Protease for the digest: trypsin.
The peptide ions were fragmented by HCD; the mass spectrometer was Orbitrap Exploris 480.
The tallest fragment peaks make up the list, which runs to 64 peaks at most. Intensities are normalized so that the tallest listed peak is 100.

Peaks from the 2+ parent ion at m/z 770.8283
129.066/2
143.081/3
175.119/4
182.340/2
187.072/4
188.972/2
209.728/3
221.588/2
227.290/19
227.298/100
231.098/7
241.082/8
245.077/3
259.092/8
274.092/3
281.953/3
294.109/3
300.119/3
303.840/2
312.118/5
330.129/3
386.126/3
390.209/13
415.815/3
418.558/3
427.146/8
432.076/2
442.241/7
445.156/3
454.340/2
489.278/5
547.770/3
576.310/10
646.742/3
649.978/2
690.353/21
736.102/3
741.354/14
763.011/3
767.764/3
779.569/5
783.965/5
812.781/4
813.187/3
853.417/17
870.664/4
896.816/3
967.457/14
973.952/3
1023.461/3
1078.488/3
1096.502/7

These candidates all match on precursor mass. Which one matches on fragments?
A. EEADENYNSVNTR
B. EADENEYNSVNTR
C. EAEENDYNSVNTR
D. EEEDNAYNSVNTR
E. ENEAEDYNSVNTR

Answer A: EEADENYNSVNTR.

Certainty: 99%
Fragment ions:
- y1, 175.119
- a2, 231.098
- b2-H2O, 241.082
- b2, 259.092
- b3-H2O, 312.118
- b3, 330.129
- y3, 390.209
- b4-H2O, 427.146
- b4, 445.156
- y4, 489.278
- y5, 576.310
- y6, 690.353
- y7, 853.417
- y8, 967.457
- y9-H2O, 1078.488
- y9, 1096.502